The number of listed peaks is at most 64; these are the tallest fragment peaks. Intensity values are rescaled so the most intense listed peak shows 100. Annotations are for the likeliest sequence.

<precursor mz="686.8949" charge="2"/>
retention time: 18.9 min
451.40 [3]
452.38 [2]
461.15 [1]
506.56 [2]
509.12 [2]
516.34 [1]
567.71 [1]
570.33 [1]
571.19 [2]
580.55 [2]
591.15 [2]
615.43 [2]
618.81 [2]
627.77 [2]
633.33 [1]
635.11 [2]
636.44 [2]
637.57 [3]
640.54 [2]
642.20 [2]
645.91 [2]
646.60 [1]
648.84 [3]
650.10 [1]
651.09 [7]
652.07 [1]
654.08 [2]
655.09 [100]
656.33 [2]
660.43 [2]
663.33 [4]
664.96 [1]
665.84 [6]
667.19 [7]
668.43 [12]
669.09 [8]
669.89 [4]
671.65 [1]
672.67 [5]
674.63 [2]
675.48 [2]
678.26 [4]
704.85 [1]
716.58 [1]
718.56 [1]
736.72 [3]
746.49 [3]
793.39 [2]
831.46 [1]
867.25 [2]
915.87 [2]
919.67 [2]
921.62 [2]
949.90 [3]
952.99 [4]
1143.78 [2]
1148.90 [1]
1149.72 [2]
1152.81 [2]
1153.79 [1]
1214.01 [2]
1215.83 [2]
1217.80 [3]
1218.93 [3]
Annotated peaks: y1 at 451.40, parent-H2O(2+) at 678.26
Interpretation: [TMTpro]-M[Oxidation]QGVGEK[TMTpro]
Match probability: 90%
PTMs: a TMTpro tag on the N-terminus, oxidation on M1 and a TMTpro tag on K7; Chemical formula: C46[13C]14H103N11[15N]4O18S; Matched intensity: 3%; Backbone bonds with an ion: 1 of 6; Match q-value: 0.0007; Protein match: Ubiquitin carboxyl-terminal hydrolase 22 (USP22, Q9UPT9); Order not shown by the fragments: M1-E6

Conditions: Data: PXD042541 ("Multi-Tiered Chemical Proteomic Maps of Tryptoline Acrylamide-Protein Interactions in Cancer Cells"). Origin (species): Homo sapiens. Sample conditions: strain: Ramos; material: cells. Peptides were generated by digestion with trypsin. Peptides were fragmented with CID. Fragment masses are of low resolution, good to about 0.5 m/z.